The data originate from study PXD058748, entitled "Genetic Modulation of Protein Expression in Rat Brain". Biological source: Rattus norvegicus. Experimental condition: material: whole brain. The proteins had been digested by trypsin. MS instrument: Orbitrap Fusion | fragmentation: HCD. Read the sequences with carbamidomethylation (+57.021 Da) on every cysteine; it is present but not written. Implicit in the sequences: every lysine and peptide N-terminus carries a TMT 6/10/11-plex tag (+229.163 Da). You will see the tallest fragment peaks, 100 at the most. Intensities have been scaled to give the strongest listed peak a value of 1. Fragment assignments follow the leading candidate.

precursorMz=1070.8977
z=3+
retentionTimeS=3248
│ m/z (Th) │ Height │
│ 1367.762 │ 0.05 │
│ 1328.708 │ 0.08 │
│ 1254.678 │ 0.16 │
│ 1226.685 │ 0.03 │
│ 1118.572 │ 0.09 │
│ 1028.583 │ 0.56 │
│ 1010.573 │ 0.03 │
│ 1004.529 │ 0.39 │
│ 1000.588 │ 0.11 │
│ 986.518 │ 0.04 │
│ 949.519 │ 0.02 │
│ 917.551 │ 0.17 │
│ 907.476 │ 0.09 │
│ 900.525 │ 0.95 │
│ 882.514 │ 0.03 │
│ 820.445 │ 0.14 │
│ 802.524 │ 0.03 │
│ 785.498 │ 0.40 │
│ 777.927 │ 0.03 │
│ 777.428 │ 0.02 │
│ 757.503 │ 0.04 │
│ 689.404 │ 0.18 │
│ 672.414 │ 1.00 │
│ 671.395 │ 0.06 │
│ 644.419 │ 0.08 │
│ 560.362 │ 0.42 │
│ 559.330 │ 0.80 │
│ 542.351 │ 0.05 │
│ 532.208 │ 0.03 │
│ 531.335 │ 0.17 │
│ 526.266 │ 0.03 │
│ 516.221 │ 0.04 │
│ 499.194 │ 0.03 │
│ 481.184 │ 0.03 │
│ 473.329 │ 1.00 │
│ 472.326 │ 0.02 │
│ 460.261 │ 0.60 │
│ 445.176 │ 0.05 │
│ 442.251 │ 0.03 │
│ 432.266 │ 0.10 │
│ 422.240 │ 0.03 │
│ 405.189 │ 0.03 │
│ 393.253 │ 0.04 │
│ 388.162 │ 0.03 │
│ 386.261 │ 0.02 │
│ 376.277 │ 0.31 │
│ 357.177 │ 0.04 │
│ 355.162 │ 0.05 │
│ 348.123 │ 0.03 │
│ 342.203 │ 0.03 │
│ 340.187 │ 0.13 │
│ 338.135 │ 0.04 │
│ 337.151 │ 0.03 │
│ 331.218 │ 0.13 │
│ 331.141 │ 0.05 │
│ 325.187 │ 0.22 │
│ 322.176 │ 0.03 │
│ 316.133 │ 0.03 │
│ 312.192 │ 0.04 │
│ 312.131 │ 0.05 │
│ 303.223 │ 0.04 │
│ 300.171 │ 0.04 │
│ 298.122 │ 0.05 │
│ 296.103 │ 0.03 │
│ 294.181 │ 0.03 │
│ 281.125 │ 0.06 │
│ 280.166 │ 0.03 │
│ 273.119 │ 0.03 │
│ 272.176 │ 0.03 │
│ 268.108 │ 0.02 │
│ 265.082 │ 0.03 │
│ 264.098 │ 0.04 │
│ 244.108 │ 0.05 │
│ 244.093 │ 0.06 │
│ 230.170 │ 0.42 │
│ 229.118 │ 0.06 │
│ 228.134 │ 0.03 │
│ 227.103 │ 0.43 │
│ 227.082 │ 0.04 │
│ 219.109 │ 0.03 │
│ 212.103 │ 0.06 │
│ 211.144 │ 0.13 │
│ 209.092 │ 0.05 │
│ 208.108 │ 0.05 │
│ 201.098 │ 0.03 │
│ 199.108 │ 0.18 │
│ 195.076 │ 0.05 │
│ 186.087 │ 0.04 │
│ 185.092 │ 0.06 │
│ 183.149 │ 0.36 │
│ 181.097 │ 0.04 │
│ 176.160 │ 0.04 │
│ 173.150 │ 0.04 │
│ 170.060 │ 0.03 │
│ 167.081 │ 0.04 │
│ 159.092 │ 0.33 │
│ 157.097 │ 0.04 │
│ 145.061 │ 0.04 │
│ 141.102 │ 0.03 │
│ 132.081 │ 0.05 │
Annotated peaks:
ion	m/z
internal GS	145.06
internal PS-28	157.10
imm W	159.09
internal PS-18	167.08
internal PI-28	183.15
internal PS	185.09
internal GQ	186.09
internal PE-28	199.11
internal PE-18	209.09
internal PI	211.14
internal NP	212.10
internal PE	227.10
internal IN	228.13
internal EV	229.12
whole tag	230.17
internal DQ	244.09
internal WG	244.11
internal IW-28	272.18
internal SGQ	273.12
internal PSM-18	298.12
internal IW	300.17
a(1)	303.22
internal PSM	316.13
internal PEI-18	322.18
internal PIN	325.19
internal WGS	331.14
b(1)	331.22
internal QPE-18	337.15
internal PEI	340.19
internal EVL	342.20
internal SME	348.12
internal QPE	355.16
internal LDQ	357.18
y(1)	376.28
internal WGSG	388.16
internal PINP	422.24
a(2)	432.27
b(2)-18	442.25
internal PSME	445.18
b(2)	460.26
y(2)	473.33
internal PEIW	526.27
a(3)	531.34
internal PSMES	532.21
y(3)-18	542.35
b(3)	559.33
y(3)	560.36
a(4)	644.42
y(4)-18	671.40
b(4)	672.41
y(4)	689.40
a(5)	757.50
b(5)	785.50
y(5)	820.45
b(6)-18	882.51
b(6)	900.53
y(6)	907.48
y(7)-18	986.52
a(7)	1000.59
y(7)	1004.53
b(7)-18	1010.57
b(7)	1028.58
y(8)	1118.57
a(9)	1226.69
b(9)	1254.68
y(10)	1328.71
b(10)	1367.76
Proposed peptide: TEVLLDQPEIWGSGQPINPSMESPK [confident, 99%]
PTMs: only the fixed ones
Calculated mass: 3209.6684 Da
Matched intensity: 90%
Backbone bonds with an ion: 18 of 24
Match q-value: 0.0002
Precursor neutral mass: 3209.671 Da
Stretches of unproven order: P8-E9, W11-Q15, P16-I17